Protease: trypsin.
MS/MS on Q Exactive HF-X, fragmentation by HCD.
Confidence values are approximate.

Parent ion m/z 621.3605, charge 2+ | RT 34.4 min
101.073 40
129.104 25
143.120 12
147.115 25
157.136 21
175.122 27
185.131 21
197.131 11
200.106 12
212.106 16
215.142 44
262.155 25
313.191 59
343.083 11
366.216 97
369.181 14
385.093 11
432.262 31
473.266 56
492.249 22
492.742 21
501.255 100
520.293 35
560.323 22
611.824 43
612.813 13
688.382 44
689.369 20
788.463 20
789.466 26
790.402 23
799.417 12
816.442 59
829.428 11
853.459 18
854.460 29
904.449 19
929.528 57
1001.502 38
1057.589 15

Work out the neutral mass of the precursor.
Neutral mass = 2 × (m/z − 1.00728) = 1240.706 Da.

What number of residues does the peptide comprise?
11 amino acid residues.

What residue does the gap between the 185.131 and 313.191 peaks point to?
They sit 128.060 apart, and that matches glutamine (Q) (residue mass 128.059).

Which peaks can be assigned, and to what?
175.122 is y1+ +R | 262.155 is y2+ +S | 432.262 is y4+ +GI | 560.323 is y5+ +Q | 688.382 is y6+ +Q | 816.442 is y7+ +Q | 929.528 is y8+ +L | 1057.589 is y9+ +Q | 185.131 is b2+ +LA | 313.191 is b3+ +Q | 799.417 is y7-NH3+ | 520.293 is y9-H2O++ | 157.136 is a2+ | 101.073 is imm. Q

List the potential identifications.
* LAQLQQQGISR: 99%

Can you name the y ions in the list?
y1, y2, y4, y5, y6, y7, y8 and y9.

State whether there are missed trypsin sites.
No missed cleavages.

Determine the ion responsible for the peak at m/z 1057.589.
m/z 1057.589, ion y9+, the last 9 residues (QLQQQGISR), charge 1+.